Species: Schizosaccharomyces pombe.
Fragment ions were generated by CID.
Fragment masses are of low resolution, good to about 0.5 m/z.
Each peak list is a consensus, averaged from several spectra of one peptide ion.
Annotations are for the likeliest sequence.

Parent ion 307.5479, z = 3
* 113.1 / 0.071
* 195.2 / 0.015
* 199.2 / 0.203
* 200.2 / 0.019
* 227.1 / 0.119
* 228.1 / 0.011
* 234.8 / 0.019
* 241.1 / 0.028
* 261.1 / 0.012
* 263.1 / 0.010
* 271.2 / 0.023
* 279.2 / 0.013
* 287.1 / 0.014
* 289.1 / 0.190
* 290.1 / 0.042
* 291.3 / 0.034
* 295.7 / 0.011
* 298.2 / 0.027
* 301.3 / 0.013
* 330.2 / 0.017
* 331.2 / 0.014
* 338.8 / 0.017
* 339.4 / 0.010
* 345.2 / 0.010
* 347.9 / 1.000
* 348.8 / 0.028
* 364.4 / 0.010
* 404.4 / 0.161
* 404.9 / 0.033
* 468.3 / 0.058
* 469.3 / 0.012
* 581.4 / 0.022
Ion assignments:
468.3,y4
581.4,y5 +L
347.9,y6++ +L
404.4,y7++ +I
199.2,a2
227.1,b2 or b4++
469.3,y4 isotope
Peptide matches:
- LILLHLAK - 0.99
PTMs: none
Monoisotopic mass: 919.6219 Da
Share of listed intensity explained: 69%
Backbone bonds with an ion: 4 of 7
Protein match: mRNA cleavage and polyadenylation specificity factor complex subunit pta1 (pta1, Q10222)
Protein positions: 267-274
Residues the ladder does not order: H5-K8